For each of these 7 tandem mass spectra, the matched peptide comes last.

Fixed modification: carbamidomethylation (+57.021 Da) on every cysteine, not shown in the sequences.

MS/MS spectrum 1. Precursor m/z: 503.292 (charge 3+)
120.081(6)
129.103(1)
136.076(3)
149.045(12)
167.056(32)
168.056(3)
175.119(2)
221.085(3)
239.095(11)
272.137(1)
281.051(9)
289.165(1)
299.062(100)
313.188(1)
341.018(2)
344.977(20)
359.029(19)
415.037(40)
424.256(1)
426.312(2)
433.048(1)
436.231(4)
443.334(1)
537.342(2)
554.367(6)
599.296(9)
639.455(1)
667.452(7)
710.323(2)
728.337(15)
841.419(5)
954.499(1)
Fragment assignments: 175.12: y1 +R | 289.17: y2 +N | 436.23: y3 +F | 599.30: y4 +Y | 728.34: y5 +E | 841.42: y6 +L | 954.50: y7 +I | 426.31: b4 | 554.37: b5 +Q | 667.45: b6 +I | 272.14: y2-NH3 | 710.32: y5-H2O | 537.34: b5-NH3 | 639.46: a6 | 313.19: int AIQ | 120.08: imm. F | 136.08: imm. Y
Top candidate: KLAIQILEYFNR [confident, 99%]

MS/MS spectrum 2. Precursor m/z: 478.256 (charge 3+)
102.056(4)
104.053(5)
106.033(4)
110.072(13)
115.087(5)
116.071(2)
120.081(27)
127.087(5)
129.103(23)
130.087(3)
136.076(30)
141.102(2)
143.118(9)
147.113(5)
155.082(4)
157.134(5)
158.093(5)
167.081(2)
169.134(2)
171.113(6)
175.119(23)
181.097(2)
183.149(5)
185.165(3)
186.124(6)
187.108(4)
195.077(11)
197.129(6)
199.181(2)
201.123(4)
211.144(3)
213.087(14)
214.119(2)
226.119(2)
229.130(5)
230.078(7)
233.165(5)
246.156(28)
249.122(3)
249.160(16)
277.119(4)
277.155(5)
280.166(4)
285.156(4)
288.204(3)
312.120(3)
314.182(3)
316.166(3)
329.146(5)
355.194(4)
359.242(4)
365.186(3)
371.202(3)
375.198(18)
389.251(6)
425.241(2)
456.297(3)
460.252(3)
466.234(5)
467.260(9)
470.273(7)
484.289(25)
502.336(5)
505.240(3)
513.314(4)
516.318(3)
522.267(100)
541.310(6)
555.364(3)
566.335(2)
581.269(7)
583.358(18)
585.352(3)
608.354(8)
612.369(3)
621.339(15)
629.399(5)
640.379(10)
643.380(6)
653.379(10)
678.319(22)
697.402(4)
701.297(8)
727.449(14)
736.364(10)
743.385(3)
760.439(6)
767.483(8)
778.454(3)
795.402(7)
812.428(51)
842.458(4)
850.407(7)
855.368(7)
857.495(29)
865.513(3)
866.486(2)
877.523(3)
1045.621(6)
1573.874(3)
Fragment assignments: 175.12: y1 +R | 246.16: y2 +A | 375.20: y3 +E | 522.27: y4 +F | 621.34: y5 +V | 736.36: y6 +D | 850.41: y7 +N | 314.18: b3 +KAN | 371.20: b4 +G | 484.29: b5 +L | 583.36: b6 +V | 697.40: b7 +N | 812.43: b8 +D | 158.09: y1-NH3 | 229.13: y2-NH3 | 505.24: y4-NH3 | 466.23: y8-H2O²⁺ | 467.26: b5-NH3 | 566.34: b6-NH3 | 795.40: b8-NH3 | 456.30: a5 | 555.36: a6 | 143.12: int GL-CO | 171.11: int GL | 186.12: int VN-CO | 214.12: int VN | 230.08: int ND | 249.12: int FE-CO | 277.12: int FE | 285.16: int NGL | 329.15: int VND | 102.06: imm. E | 120.08: imm. F
Top candidate: KANGLVNDVFEAR [confident, 99%]

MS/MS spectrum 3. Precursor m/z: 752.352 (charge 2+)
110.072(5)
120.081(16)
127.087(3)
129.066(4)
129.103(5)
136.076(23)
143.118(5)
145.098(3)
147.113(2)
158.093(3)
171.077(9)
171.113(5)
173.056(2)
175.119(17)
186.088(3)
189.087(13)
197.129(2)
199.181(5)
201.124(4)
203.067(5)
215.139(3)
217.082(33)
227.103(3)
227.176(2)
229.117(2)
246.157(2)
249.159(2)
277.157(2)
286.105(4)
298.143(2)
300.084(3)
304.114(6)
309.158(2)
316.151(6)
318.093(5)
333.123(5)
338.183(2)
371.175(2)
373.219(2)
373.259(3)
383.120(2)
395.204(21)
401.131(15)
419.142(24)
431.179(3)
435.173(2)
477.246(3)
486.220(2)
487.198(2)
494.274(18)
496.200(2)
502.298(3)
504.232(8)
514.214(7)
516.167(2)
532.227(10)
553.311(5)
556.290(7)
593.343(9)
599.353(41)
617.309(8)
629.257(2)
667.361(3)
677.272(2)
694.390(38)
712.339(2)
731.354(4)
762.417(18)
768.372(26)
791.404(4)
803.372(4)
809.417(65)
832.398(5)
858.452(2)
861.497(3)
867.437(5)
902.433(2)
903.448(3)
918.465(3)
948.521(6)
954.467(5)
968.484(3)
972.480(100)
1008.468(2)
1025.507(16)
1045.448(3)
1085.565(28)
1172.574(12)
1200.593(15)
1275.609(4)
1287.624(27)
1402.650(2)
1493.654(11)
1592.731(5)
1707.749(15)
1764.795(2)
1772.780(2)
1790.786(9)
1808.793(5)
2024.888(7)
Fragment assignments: 175.12: y1 +R | 338.18: y2 +Y | 395.20: y3 +G | 494.27: y4 +V | 593.34: y5 +V | 694.39: y6 +T | 809.42: y7 +D | 972.48: y8 +Y | 1085.57: y9 +L | 1200.59: y10 +D | 1287.62: y11 +S | 1402.65: y12 +D | 217.08: b2 +TD | 304.11: b3 +S | 419.14: b4 +D | 532.23: b5 +L | 158.09: y1-NH3 | 477.25: y4-NH3 | 791.40: y7-H2O | 954.47: y8-H2O | 286.11: b3-H2O | 401.13: b4-H2O | 514.21: b5-H2O | 677.27: b6-H2O | 189.09: a2 | 504.23: a5 | 201.12: int TV | 203.07: int DS | 229.12: int DL | 249.16: int LY-CO | 277.16: int LY | 298.14: int SDL-H2O | 300.08: int DSD-H2O | 316.15: int SDL | 318.09: int DSD | 431.18: int DSDL | 136.08: imm. Y
Top candidate: TDSDLYDTVVGYR [confident, 99%]

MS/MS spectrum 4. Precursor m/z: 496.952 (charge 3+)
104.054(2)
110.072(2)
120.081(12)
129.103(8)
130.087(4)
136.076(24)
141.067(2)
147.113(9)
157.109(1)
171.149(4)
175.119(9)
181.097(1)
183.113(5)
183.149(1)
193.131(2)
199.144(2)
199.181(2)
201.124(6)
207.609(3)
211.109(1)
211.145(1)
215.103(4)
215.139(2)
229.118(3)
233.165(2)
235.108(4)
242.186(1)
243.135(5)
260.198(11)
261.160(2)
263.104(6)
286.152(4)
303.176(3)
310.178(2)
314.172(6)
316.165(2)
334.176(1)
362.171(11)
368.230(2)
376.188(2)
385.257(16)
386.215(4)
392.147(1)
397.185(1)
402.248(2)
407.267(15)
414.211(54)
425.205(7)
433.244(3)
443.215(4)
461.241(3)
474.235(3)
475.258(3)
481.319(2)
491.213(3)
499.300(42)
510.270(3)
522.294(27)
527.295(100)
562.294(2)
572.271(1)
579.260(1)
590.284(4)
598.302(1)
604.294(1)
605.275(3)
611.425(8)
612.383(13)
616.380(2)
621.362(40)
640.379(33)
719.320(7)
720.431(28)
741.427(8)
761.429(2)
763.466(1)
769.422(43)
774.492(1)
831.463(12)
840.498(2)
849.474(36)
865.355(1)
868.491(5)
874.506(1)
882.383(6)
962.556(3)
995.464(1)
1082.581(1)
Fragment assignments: 147.11: y1 +K | 260.20: y2 +L | 407.27: y3 +F | 522.29: y4 +D | 621.36: y5 +V | 720.43: y6 +V | 849.47: y7 +E | 962.56: y8 +L | 286.15: b2 +RE | 414.21: b3 +Q | 207.61: b3²⁺ | 527.30: b4 +L | 640.38: b5 +L | 769.42: b6 +E | 868.49: b7 +V | 1082.58: b9 +VD | 129.10: y1-H2O | 130.09: y1-NH3 | 242.19: y2-H2O | 831.46: y7-H2O | 397.19: b3-NH3 | 510.27: b4-NH3 | 386.22: a3 | 499.30: a4 | 612.38: a5 | 741.43: a6 | 840.50: a7 | 171.15: int VV-CO | 199.14: int VV | 201.12: int EV-CO | 211.11: int EV-H2O | 215.10: int VD | 215.14: int LE-CO | 229.12: int EV | 233.17: int FL-CO | 235.11: int DF-CO | 243.14: int LE | 261.16: int FL | 263.10: int DF | 314.17: int VVD | 362.17: int VDF | 376.19: int DFL | 443.22: int EVVD | 461.24: int VVDF | 475.26: int VDFL | 120.08: imm. F
Top candidate: REQLLEVVDFLK [confident, 99%]

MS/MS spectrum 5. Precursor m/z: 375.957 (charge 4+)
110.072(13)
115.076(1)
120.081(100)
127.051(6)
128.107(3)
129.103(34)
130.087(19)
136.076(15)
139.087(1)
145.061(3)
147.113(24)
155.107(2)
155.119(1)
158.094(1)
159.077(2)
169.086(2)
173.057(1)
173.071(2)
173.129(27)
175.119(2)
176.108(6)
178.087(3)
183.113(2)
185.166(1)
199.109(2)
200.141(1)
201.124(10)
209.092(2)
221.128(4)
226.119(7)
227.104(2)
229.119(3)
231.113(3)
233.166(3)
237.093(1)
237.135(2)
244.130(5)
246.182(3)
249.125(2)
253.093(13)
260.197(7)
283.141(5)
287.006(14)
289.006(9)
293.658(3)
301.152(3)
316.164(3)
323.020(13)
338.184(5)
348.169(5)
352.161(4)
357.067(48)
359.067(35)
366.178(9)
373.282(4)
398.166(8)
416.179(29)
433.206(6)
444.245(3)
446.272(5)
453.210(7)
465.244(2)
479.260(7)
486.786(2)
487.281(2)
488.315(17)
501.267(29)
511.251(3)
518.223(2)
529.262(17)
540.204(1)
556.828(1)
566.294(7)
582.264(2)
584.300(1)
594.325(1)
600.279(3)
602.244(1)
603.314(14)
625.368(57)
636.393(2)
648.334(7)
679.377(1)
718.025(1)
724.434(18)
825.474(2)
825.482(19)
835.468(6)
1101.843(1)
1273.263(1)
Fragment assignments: 147.11: y1 +K | 260.20: y2 +L | 373.28: y3 +I | 488.32: y4 +D | 625.37: y5 +H | 724.43: y6 +V | 825.48: y7 +T | 486.79: y8²⁺ +F | 173.06: b2 +GD | 301.15: b3 +K | 416.18: b4 +D | 529.26: b5 +I | 129.10: y1-H2O | 130.09: y1-NH3 | 283.14: b3-H2O | 398.17: b4-H2O | 511.25: b5-H2O | 145.06: a2 | 501.27: a5 | 173.13: int TV-CO | 183.11: int TV-H2O | 201.12: int TV | 221.13: int FT-CO | 229.12: int DI | 231.11: int FT-H2O | 237.14: int VH | 244.13: int DK | 249.13: int FT | 253.09: int HD | 338.18: int TVH | 352.16: int VHD | 366.18: int HDI | 453.21: int TVHD | 465.24: int VHDI | 479.26: int HDIL | 110.07: imm. H | 120.08: imm. F
Top candidate: GDKDIFTVHDILK [confident, 99%]

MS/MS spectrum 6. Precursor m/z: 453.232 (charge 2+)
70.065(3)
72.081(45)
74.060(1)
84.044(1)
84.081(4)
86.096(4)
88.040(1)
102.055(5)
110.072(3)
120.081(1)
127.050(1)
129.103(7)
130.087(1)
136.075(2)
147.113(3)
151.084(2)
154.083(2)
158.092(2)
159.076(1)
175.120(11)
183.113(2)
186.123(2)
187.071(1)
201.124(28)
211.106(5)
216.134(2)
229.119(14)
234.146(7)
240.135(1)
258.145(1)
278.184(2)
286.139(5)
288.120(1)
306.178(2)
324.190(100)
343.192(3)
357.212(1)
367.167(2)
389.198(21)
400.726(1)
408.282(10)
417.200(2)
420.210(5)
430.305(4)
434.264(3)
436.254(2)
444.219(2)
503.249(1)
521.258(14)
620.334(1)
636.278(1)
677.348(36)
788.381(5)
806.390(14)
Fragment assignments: 147.11: y1 +K | 234.15: y2 +S | 420.21: y4 +GE | 521.26: y5 +T | 677.35: y7 +GV | 806.39: y8 +E | 229.12: b2 +VE | 286.14: b3 +G | 129.10: y1-H2O | 130.09: y1-NH3 | 216.13: y2-H2O | 503.25: y5-H2O | 788.38: y8-H2O | 211.11: b2-H2O | 201.12: a2 | 258.15: a3 | 159.08: int TG | 187.07: int EG | 288.12: int TGE | 72.08: imm. V | 74.06: imm. T | 84.04: imm. E-H2O | 84.08: imm. K-NH3 | 102.06: imm. E
Top candidate: VEGVTGESK [confident, 99%]

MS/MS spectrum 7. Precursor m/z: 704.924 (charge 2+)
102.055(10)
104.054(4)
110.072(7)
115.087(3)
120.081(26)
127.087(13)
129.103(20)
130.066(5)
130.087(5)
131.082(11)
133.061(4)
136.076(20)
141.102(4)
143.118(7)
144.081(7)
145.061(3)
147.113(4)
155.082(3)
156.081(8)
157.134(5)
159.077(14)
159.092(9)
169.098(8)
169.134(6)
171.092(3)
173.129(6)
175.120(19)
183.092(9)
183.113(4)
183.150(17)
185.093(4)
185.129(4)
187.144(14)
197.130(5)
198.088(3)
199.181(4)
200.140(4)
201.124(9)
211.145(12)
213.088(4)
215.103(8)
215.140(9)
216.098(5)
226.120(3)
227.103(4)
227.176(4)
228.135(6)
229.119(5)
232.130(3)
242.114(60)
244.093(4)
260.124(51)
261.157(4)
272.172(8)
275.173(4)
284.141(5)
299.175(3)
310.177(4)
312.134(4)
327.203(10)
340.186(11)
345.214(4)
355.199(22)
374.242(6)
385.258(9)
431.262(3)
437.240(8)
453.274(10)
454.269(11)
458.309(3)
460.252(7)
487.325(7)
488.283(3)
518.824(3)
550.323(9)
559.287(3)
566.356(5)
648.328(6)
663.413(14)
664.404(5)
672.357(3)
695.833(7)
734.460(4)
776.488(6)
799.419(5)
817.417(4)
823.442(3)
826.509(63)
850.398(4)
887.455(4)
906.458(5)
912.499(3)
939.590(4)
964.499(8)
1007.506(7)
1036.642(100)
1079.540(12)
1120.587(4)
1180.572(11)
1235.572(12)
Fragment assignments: 147.11: y1 +K | 261.16: y2 +N | 374.24: y3 +L | 487.33: y4 +I | 826.51: y7 +PEI | 939.59: y8 +L | 1036.64: y9 +P | 518.82: y9²⁺ | 159.08: b2 +SA | 260.12: b3 +T | 129.10: y1-H2O | 130.09: y1-NH3 | 566.36: y10-H2O²⁺ | 242.11: b3-H2O | 355.20: b4-H2O | 131.08: a2 | 232.13: a3 | 340.19: int LPE | 437.24: int PLPE | 453.27: int LPEI | 550.32: int PLPEI | 663.41: int PLPEII | 102.06: imm. E
Top candidate: SATLPLPEIILNK [confident, 99%]

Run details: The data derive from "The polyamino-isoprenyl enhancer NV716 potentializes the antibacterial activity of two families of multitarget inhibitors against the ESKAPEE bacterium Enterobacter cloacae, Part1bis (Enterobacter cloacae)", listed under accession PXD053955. Sample source (organism): Enterobacter cloacae. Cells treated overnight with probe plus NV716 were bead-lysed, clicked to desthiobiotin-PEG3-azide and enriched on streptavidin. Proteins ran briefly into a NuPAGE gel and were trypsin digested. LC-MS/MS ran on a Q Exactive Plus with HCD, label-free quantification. Cleavage enzyme: trypsin. Measured on Q Exactive Plus. Fragment m/z values are singly charged equivalents where a charge could be assigned, and as recorded otherwise.